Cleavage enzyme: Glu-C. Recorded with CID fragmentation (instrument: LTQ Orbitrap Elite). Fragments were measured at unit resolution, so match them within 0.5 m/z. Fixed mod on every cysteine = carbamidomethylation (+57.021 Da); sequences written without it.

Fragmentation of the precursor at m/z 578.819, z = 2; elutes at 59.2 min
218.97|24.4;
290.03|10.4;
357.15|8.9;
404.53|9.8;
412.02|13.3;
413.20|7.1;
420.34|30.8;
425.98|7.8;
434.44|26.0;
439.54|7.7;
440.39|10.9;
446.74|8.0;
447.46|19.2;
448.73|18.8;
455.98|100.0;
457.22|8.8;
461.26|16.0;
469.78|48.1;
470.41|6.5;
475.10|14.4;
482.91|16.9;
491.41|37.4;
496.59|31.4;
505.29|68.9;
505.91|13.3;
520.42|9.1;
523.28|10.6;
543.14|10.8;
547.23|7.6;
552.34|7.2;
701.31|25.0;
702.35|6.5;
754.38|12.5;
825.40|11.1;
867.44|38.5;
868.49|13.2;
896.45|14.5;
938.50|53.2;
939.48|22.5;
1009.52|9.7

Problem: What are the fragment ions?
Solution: 218.97 (y2) | 290.03 (y3) | 357.15 (b3) | 434.44 (b8²⁺) | 469.78 (b9²⁺ or y9-H2O²⁺) | 505.29 (b10²⁺) | 701.31 (y7) | 702.35 (y7 iso1) | 754.38 (b7) | 867.44 (b8) | 868.49 (b8 iso1) | 938.50 (b9) | 1009.52 (b10)

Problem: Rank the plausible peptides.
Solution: LSRVPSNIAAE [firm, 99%]

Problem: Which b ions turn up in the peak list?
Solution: b3, b7, b8, b9 and b10.